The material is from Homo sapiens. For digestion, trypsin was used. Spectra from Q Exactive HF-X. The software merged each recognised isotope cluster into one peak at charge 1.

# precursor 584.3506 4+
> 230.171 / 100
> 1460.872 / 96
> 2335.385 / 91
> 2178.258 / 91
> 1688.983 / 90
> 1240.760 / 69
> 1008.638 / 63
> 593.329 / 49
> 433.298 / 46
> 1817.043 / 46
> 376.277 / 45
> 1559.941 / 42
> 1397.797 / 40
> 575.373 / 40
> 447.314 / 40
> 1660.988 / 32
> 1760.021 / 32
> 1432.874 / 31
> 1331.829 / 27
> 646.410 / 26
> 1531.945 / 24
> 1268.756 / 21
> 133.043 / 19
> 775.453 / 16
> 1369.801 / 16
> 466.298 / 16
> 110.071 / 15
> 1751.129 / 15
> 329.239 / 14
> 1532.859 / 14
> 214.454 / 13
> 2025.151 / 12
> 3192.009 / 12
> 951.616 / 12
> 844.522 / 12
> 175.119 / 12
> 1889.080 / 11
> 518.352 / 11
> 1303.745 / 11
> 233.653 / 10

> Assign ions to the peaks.
376.277 is y1, 447.314 is y2, 518.352 is y3, 575.373 is y4, 646.410 is y5, 775.453 is y6, 1331.829 is b7, 1460.872 is b8, 1559.941 is b9, 1688.983 is b10, 1760.021 is b11, 1817.043 is b12, 1432.874 is a8, 1531.945 is a9, 1660.988 is a10, 230.171 is tag ion

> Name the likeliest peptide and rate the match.
(tmt)-K(tmt)GSGK(tmt)GEEVEAGAAK(tmt)
Match probability: 99%

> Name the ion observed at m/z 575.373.
You are looking at y4 at m/z 575.373, which corresponds to the last 4 residues (GAAK), charge 1+.